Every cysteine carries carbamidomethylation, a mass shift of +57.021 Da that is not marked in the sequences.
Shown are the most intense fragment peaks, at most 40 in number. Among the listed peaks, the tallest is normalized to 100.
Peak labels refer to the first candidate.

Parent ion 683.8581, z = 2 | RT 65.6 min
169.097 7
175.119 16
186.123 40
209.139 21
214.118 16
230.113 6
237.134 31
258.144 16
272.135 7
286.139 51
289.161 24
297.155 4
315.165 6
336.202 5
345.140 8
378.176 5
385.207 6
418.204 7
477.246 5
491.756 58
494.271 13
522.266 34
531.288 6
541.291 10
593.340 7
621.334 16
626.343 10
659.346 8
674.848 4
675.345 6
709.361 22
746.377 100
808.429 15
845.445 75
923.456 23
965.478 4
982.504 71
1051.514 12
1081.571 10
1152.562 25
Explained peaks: y1 +R at 175.119, y2 +N at 289.161, y3 +E at 418.204, y4 +I at 531.288, y5 +Q at 659.346, y6 +S at 746.377, y7 +V at 845.445, y8 +H at 982.504, y8++ at 491.756, y9 +V at 1081.571, y9++ at 541.291, y11++ +GL at 626.343, b3 +DGL at 286.139, b4 +V at 385.207, b5 +H at 522.266, b6 +V at 621.334, y2-NH3 at 272.135, y8-NH3 at 965.478, a3 at 258.144, a5 at 494.271, a6 at 593.340, parent-H2O++ at 674.848, parent-NH3++ at 675.345, VH-CO internal at 209.139, VH internal at 237.134, VHV internal at 336.202
Candidate: DGLVHVSQIENR (confidence 99%)
Calculated mass: 1365.7001 Da | Matched intensity: 76% | Bond coverage: 10 of 11 | Protein match: Polyribonucleotide nucleotidyltransferase (pnp, Q5LN23) | Position in protein: 649-660 | Observed mass: 1365.702 Da
Probable co-eluting peptide: NVTQDVSNAYVR (2+), giving b2 at 214.118, b3 at 315.165, y6 at 709.361, y7 at 808.429, y8 at 923.456, y9 at 1051.514, y10 at 1152.562

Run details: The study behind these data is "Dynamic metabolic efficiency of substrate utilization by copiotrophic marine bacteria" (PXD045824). The study's record names Alteromonas macleodii and Ruegeria pomeroyi DSS-3. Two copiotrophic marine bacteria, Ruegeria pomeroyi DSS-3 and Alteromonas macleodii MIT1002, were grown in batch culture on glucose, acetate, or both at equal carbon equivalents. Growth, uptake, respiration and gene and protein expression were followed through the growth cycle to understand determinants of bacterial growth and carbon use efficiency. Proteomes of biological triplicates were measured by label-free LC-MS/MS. Recorded for this sample: strain: DSS-3; material: cells; medium: acetate. The proteins had been digested by trypsin. Data acquired on Orbitrap Fusion.